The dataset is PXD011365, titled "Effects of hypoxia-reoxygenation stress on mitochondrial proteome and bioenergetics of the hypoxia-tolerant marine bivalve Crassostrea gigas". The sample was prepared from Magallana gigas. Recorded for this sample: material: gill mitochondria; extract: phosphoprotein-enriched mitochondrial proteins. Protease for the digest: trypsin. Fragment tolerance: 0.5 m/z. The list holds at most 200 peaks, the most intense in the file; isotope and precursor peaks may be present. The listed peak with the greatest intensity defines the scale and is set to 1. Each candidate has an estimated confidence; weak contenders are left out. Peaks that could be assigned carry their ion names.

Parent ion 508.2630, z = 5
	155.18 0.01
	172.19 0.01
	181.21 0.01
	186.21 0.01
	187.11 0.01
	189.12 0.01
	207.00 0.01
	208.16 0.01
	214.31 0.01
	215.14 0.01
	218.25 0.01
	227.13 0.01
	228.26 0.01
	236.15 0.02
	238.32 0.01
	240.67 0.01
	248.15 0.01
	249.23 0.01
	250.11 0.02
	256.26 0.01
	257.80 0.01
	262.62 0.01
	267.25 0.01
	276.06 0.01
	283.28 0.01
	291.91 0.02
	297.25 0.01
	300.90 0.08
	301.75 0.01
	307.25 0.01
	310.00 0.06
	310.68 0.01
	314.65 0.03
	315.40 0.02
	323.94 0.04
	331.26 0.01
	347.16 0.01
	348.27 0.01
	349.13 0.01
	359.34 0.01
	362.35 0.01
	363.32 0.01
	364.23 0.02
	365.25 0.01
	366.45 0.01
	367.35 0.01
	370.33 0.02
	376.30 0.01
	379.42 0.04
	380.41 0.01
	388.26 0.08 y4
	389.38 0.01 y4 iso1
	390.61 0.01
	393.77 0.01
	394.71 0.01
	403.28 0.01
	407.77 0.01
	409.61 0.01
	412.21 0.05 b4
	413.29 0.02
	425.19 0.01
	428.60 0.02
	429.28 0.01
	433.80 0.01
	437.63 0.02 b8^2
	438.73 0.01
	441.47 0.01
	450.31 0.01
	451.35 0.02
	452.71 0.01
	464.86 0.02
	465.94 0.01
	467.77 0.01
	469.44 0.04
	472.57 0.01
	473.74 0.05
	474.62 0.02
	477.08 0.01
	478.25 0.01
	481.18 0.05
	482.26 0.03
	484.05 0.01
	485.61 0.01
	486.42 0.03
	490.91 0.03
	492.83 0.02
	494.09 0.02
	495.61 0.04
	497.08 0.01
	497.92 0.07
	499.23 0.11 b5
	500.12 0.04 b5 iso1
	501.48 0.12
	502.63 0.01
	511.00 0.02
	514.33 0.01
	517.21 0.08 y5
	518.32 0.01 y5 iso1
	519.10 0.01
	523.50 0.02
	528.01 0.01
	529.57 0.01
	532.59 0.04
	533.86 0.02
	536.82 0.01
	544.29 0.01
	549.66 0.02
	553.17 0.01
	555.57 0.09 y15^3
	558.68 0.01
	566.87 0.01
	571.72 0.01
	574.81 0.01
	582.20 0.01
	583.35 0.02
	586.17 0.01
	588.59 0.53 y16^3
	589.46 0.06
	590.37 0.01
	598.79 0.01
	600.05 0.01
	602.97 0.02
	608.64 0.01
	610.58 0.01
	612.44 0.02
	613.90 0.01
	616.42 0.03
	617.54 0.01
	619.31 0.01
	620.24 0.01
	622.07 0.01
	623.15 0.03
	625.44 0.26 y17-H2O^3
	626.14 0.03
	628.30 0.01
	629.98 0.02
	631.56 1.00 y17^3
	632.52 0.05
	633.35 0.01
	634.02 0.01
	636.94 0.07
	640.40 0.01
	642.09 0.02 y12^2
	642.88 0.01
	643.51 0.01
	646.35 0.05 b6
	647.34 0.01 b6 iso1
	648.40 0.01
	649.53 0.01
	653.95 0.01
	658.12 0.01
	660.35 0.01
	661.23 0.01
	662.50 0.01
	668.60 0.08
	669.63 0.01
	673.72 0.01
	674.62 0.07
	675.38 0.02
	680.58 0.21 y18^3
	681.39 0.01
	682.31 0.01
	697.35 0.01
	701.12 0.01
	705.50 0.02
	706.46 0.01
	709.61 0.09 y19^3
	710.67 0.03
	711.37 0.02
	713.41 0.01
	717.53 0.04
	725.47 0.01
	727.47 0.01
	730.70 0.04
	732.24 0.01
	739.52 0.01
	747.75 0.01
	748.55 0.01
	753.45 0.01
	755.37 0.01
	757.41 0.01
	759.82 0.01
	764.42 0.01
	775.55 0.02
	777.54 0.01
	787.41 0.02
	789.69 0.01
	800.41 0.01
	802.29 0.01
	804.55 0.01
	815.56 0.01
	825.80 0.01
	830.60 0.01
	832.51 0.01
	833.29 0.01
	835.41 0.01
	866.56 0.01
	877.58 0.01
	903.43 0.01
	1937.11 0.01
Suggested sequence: KGPESFEVDEHPKPQTTLEGLAK (confident)
Mods: none
Calculated mass: 2536.2809 Da
Error: -0.9 ppm
Share of listed intensity explained: 50%
Cleavages seen: 8 of 22
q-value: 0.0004
Measured neutral mass: 2536.279 Da